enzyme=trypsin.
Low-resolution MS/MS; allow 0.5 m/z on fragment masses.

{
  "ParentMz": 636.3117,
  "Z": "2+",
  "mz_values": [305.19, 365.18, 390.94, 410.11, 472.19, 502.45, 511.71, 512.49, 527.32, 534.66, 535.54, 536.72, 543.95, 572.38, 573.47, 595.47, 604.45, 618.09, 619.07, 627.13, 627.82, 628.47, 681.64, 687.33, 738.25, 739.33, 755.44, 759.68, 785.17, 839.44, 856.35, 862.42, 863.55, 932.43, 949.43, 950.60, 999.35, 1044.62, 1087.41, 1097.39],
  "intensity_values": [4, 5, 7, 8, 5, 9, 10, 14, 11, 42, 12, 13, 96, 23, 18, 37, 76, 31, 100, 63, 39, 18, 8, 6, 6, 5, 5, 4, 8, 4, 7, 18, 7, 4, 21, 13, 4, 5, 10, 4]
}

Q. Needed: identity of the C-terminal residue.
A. The residue is arginine (R).

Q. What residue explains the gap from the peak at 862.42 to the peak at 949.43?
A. Spacing 87.01 -> serine (S), residue mass 87.03.

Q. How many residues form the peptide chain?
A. Residue count: 11.

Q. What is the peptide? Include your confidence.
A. GQHSNVDM(ox)LVR
Probability correct: 0.99
Close rivals: none found

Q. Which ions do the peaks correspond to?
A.
| m/z | ion |
|---|---|
| 305.19 | b3-H2O |
| 410.11 | b4 |
| 543.95 | y9²⁺ |
| 627.13 | precursor-H2O²⁺ |
| 738.25 | b7 |
| 862.42 | y7 |
| 863.55 | y7 iso1 |
| 932.43 | y8-NH3 |
| 949.43 | y8 |
| 950.60 | y8 iso1 |
| 1097.39 | b10 |

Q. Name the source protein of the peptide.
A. 4'-phosphopantetheine phosphatase (PANK4, Q9NVE7), residues 245 to 255.

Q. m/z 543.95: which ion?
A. It is y9²⁺ at m/z 543.95: the last 9 residues (HSNVDMLVR), charge 2+.